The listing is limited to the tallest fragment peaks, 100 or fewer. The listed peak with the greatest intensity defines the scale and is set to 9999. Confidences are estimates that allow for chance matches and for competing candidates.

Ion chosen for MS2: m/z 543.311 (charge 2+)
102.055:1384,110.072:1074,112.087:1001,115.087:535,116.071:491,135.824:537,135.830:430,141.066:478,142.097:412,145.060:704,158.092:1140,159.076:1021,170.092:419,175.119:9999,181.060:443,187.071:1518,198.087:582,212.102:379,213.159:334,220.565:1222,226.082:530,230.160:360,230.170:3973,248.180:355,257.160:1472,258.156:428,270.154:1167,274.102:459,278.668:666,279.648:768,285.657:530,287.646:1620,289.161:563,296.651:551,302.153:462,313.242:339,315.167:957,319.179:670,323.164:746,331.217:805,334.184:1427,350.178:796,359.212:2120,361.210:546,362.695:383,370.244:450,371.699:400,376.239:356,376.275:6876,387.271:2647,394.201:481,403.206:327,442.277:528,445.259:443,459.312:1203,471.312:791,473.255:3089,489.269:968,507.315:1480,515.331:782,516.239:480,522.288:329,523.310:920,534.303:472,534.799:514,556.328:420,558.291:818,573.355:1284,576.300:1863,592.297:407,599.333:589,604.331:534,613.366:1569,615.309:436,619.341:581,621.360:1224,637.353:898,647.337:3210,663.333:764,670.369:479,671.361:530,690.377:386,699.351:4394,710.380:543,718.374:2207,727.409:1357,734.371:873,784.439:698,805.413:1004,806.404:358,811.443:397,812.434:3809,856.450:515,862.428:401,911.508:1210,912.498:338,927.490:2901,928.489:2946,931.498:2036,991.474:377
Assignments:
175.119: y1 +R
387.271: y3 +LV
613.366: y5 +PE
727.409: y6 +N
359.212: b1 +(tmt)-E
473.255: b2 +N
699.351: b4 +PE
812.434: b5 +L
911.508: b6 +V
158.092: y1-NH3
257.160: y2-NH3
370.244: y3-NH3
710.380: y6-NH3
331.217: a1
445.259: a2
784.439: a5
534.303: p-H2O++
534.799: p-NH3++
102.055: imm. E
112.087: imm. R-NH3
230.170: intact tag
Candidate: (tmt)-ENPELVR
Confidence in the match: 0.98
Runners-up: n/a
Modifications: a TMT 6/10/11-plex tag on the N-terminus
From protein: C_GCAxxG_C_C family protein (DQK91_11370, A0A6P1ZJP5)
Residues: 33-39
Organism: Oceanidesulfovibrio marinus
Order not shown by the fragments: P3-E4
Further peaks fit a co-eluting peptide: (tmt)-MQSAASGENM(ox)K(tmt) (3+, m/z 543.28): y1 376.275, b2 489.269, y2 523.310, b3 576.300, y3 637.353, b4 647.337, b5 718.374, b7 862.428, b8 991.474

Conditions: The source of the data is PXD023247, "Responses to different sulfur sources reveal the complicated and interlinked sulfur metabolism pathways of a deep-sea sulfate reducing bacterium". Species: Oceanidesulfovibrio marinus. Sample details: run type: fraction series; strain: CS1; material: cells. Proteolysis: trypsin. Fragmentation was carried out by HCD, with Q Exactive Plus as the instrument.